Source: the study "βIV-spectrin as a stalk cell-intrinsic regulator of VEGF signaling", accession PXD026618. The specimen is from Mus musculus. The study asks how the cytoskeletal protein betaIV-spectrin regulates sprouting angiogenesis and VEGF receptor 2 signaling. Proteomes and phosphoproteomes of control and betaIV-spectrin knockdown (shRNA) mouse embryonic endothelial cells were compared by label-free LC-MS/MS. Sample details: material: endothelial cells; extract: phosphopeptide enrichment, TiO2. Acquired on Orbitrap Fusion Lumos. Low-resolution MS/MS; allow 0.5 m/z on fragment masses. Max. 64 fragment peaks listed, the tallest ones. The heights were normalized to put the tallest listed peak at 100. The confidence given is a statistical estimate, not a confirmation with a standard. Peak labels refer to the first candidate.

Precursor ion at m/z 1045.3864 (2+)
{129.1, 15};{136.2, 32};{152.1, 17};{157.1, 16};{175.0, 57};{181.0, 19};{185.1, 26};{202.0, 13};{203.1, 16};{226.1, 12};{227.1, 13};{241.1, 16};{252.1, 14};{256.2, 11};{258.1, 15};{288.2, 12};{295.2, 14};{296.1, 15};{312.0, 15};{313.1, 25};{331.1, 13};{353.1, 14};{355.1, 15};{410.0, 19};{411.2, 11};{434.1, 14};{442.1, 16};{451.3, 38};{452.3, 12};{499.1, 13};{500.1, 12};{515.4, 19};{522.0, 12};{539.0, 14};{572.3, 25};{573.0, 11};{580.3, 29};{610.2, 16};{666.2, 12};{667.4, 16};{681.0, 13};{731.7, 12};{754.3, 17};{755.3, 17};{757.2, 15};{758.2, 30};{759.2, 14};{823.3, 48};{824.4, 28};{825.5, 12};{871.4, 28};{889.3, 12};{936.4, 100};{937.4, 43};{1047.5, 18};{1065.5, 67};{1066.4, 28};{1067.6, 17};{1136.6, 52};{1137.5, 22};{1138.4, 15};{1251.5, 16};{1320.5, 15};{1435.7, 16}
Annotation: {"y1+ +R": 175.0, "y2+ +I": 288.2, "y3+ +Y": 451.3, "y4+ +E": 580.3, "y5+ +S": 667.4, "y6+ +S": 754.3, "y1-H2O+": 157.1, "y7-H3PO4+": 823.3, "y8-H3PO4+": 936.4, "y9-H3PO4+": 1065.5, "y10-H3PO4+": 1136.6, "y11-H3PO4+": 1251.5, "b2-H3PO4+": 185.1, "b3-H3PO4+": 313.1, "b4-H3PO4+": 442.1, "b4-H2O+": 522.0, "b7-H3PO4+": 758.2, "imm. Y": 136.2, "y3+ isotope": 452.3, "b7-H3PO4+ isotope": 759.2, "y7-H3PO4+ isotope": 824.4, "y8-H3PO4+ isotope": 937.4, "y9-H3PO4+ isotope": 1066.4, "y10-H3PO4+ isotope": 1137.5}
First choice: DS(+79.97)QENSDAELS(+79.97)SSEYIR - 50% / DSQENS(+79.97)DAELS(+79.97)SSEYIR - 35% / DS(+79.97)QENSDAELSS(+79.97)SEYIR - 5% / DSQENS(+79.97)DAELSS(+79.97)SEYIR - 5%
The peaks do not settle the modification site.
From protein: Chromosome alignment-maintaining phosphoprotein 1 (Champ1, Q8K327)
Location: 612-628
Species: Mus musculus
Neutral mass: 2088.758 Da